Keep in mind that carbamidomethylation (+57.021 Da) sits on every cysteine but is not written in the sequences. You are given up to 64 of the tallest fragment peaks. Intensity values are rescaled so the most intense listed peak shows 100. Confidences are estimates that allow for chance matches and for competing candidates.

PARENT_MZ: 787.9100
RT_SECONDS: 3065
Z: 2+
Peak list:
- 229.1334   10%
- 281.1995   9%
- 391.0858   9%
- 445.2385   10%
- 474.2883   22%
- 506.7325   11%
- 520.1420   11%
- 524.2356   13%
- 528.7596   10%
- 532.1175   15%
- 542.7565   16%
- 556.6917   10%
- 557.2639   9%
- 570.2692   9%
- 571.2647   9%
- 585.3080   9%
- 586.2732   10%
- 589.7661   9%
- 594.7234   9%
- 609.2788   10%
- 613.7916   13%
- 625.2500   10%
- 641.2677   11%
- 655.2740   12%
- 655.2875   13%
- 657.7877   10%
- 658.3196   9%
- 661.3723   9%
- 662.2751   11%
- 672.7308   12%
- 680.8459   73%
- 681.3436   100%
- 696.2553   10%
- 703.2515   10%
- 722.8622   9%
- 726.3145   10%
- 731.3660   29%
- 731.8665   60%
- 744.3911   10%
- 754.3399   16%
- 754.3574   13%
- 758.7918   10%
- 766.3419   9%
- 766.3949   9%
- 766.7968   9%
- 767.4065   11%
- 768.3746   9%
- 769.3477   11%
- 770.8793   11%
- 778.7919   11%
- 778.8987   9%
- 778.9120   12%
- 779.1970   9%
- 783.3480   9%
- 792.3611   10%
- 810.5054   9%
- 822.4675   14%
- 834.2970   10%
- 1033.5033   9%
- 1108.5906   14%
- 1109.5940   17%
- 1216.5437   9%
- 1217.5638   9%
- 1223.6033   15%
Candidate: ITHDGMVYLADVLK
Est. probability: 99%
Also possible: nothing close
Molecular formula: C71H115N17O21S; Bond coverage: 10 of 13
Ion assignments:
- y4, 474.2883
- b5, 524.2356
- b6, 655.2875
- b12++, 658.3196
- y12++, 680.8459
- y12++ isotope, 681.3436
- y13-NH3++, 722.8622
- y13++, 731.3660
- b7, 754.3574
- p-H2O++, 778.9120
- y10, 1108.5906
- y10 isotope, 1109.5940
- b11, 1216.5437
- y11, 1223.6033

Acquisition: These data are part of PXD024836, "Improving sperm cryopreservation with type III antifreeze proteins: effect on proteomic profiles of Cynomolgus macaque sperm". Conditions of this sample: organism: Macaca fascicularis; material: sperm. Proteins were cut into peptides with trypsin. Mass spectrometer: timsTOF Pro.